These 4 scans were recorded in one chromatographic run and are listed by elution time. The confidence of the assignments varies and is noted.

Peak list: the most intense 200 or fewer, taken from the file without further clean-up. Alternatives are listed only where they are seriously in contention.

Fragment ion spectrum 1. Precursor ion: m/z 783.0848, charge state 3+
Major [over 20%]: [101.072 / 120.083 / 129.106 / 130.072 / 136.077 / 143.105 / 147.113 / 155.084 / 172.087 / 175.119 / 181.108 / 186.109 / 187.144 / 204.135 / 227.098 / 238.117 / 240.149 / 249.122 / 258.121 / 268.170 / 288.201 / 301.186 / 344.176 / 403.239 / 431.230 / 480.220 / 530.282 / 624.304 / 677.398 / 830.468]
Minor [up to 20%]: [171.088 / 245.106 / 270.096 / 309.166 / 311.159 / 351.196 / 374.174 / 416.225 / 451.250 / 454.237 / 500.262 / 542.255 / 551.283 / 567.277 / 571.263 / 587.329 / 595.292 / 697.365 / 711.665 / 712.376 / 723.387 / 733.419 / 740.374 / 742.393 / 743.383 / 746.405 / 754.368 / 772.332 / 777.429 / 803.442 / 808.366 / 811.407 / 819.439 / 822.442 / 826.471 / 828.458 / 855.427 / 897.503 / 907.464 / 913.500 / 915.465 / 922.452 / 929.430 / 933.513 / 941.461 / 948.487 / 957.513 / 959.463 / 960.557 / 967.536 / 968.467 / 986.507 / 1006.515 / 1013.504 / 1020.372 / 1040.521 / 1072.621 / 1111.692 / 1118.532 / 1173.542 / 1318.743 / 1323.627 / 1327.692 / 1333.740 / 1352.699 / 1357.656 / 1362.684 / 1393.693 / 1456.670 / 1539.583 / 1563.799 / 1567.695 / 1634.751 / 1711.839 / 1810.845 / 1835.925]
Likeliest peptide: TSQGVLETGSTLTIEPGIYVPGK - 0.90
Monoisotopic mass: 2346.2319 Da; Species: Corynebacterium glutamicum; Order taken from the database: T1-G4, V5-L12, I14-E15, G17-V20
Annotation:
- imm Q, 101.072
- imm Y, 136.077
- y1, 147.113
- y2, 204.135
- y3, 301.186
- b4, 374.174
- y11++, 587.329
- b7-H2O, 697.365
- y7, 733.419
- y8, 830.468
- b9-H2O, 855.427
- y10, 1072.621

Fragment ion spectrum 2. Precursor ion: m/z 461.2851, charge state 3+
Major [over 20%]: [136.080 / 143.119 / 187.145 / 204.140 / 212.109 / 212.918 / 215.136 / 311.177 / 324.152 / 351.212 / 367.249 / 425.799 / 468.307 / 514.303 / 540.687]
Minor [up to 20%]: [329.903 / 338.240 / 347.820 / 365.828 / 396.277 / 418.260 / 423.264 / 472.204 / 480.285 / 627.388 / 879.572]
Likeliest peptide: TLTLGIVGLPNVGK - 0.60
Annotation:
- a2, 187.145
- b2, 215.136
- y5, 514.303
- y6, 627.388

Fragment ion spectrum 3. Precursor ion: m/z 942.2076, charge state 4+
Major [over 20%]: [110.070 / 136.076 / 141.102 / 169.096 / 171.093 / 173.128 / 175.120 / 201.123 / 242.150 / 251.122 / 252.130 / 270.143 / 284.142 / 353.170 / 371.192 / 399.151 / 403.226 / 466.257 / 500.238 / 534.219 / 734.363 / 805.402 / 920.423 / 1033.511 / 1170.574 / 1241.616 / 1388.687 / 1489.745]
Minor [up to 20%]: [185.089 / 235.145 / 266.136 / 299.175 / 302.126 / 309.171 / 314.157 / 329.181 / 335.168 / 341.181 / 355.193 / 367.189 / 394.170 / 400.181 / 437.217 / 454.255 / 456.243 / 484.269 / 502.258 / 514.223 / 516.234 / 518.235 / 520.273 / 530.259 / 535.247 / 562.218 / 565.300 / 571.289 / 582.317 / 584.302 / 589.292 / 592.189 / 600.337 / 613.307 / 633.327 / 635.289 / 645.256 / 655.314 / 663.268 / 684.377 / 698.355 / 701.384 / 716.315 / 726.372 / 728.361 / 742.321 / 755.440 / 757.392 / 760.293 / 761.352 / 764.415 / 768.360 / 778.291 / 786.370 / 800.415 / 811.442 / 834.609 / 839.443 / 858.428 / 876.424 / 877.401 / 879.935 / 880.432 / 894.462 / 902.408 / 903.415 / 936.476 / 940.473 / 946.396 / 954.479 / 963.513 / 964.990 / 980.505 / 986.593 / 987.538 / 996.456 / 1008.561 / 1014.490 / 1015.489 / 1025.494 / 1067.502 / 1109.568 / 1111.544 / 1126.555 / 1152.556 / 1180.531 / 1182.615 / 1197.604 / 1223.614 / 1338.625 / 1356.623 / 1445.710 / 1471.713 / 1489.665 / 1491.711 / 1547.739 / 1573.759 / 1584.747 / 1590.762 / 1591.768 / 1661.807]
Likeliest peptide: SITSLQAVYVPADDYTDPAPATTFAHLDATTELDR - 0.90
Monoisotopic mass: 3764.8057 Da; Species: Corynebacterium glutamicum; Order taken from the database: S1-I2, T3-S4, L5-A7, V8-Y9, V10-A19, T31-E32, L33-D34
Annotation:
- imm H, 110.070
- imm Y, 136.076
- int(PA-CO), 141.102
- int(PA), 169.096
- a2, 173.128
- y1, 175.120
- b2, 201.123
- int(LQ), 242.150
- int(PAT), 270.143
- int(SLQ), 329.181
- int(APAT), 341.181
- b4-H2O, 371.192
- int(PADD), 399.151
- y3, 403.226
- int(AHLD), 437.217
- b5-H2O, 484.269
- int(PADDY), 562.218
- b6-NH3, 613.307
- y5, 633.327
- b7, 701.384
- y6, 734.363
- y7, 805.402
- y16++, 879.935
- y8-H2O, 902.408
- y8-NH3, 903.415
- y8, 920.423
- b9, 963.513
- y9, 1033.511
- y31+++, 1126.555
- y10-H2O, 1152.556
- y10, 1170.574
- y11-H2O, 1223.614
- y11, 1241.616
- y12, 1388.687
- y13-H2O, 1471.713
- y13, 1489.745
- y14-NH3, 1573.759
- y14, 1590.762
- y14 M+1, 1591.768
- y15, 1661.807

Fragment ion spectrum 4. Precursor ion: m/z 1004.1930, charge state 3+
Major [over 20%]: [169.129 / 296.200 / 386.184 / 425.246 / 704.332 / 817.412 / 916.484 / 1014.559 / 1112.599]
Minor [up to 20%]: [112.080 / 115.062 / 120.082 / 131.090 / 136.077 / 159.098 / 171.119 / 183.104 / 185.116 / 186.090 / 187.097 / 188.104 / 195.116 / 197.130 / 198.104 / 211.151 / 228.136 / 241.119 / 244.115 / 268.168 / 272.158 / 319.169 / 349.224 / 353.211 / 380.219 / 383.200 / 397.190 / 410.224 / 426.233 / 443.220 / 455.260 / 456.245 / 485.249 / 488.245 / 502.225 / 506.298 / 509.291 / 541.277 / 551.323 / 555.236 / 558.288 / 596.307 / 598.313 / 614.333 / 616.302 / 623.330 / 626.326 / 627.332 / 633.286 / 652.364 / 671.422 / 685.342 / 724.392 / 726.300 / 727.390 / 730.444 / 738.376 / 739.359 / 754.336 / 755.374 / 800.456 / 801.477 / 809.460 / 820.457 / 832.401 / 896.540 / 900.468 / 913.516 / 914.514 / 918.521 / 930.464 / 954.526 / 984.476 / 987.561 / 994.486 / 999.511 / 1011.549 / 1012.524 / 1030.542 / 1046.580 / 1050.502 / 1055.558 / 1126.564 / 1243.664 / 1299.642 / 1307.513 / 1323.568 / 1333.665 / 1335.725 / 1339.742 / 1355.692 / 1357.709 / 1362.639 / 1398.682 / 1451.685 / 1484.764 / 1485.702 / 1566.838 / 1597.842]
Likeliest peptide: AVGIDLGTTNSVVSVLEGGEPVVIANAEGSR - 0.90
Monoisotopic mass: 3009.5619 Da; Species: Corynebacterium glutamicum; Order taken from the database: A1-G3, I4-D5, L6-T8, T9-V15, L16-E17, G18-E20, P21-V22, N26-E28, G29-R31
Annotation:
- b3, 228.136
- int(LGT), 272.158
- y3, 319.169
- b5, 456.245
- y5-NH3, 502.225
- b6-H2O, 551.323
- y6, 633.286
- y7, 704.332
- b8, 727.390
- y8, 817.412
- y9, 916.484
- y11, 1112.599
- y14, 1355.692
- y16, 1597.842

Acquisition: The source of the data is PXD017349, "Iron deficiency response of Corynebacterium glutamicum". Sampled organism(s): Corynebacterium glutamicum ATCC 13032. The study examines how the soil bacterium Corynebacterium glutamicum adjusts its proteome to iron limitation during growth in glucose minimal medium. Wild-type cells were grown with regular (36 µM) or low (1 µM) iron in biological triplicates, with technical replicates, and harvested in late exponential phase. They were analysed by shotgun nanoLC-MS/MS and SWATH-MS quantification. Sample conditions: strain: ATCC 13032; genotype: wild type; material: cells; medium: glucose minimal medium; time: late exponential phase; treatment: regular iron; dose: 36 µM iron. The sample was digested using trypsin. Measurements were performed with TripleTOF 6600 as the instrument.